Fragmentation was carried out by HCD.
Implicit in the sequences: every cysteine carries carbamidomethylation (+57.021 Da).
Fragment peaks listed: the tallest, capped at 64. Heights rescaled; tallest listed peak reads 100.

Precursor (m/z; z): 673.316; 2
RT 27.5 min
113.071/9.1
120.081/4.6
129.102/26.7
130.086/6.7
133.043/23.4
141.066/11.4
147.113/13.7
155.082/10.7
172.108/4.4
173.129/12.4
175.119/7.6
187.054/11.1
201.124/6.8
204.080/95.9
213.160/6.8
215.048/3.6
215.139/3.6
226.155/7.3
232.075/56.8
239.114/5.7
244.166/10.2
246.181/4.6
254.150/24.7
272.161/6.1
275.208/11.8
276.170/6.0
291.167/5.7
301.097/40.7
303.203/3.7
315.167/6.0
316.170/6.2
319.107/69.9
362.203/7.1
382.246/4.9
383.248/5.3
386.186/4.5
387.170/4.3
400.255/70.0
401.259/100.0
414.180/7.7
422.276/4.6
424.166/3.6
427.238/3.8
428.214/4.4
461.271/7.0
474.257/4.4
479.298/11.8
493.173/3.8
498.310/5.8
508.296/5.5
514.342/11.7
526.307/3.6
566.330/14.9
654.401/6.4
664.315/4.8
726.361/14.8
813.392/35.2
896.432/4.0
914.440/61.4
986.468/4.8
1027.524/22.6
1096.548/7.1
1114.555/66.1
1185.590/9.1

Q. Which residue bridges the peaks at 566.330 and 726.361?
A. The spacing of 160.031 matches cysteine (C) with carbamidomethylation, whose residue mass is 160.031.

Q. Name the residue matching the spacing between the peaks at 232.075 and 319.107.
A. Observed 87.032, residue mass 87.032, matched to serine (S).

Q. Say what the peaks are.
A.
m/z 120.081: imm. F
m/z 129.102: y1-H2O
m/z 130.086: y1-NH3
m/z 133.043: a1
m/z 147.113: y1
m/z 173.129: internal SL-CO
m/z 201.124: internal SL
m/z 204.080: a2
m/z 215.139: internal LT
m/z 232.075: b2
m/z 254.150: internal ASL-H2O
m/z 272.161: internal ASL
m/z 275.208: y2
m/z 276.170: internal FK
m/z 301.097: b3-H2O
m/z 319.107: b3
m/z 414.180: b4-H2O
m/z 422.276: y3
m/z 479.298: y4
m/z 566.330: y5
m/z 664.315: prec-H2O²⁺
m/z 726.361: y6
m/z 813.392: y7
m/z 896.432: y8-H2O
m/z 914.440: y8
m/z 1027.524: y9
m/z 1096.548: y10-H2O
m/z 1114.555: y10
m/z 1185.590: y11

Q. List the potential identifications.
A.
1) CASLTSCSGFKK	confident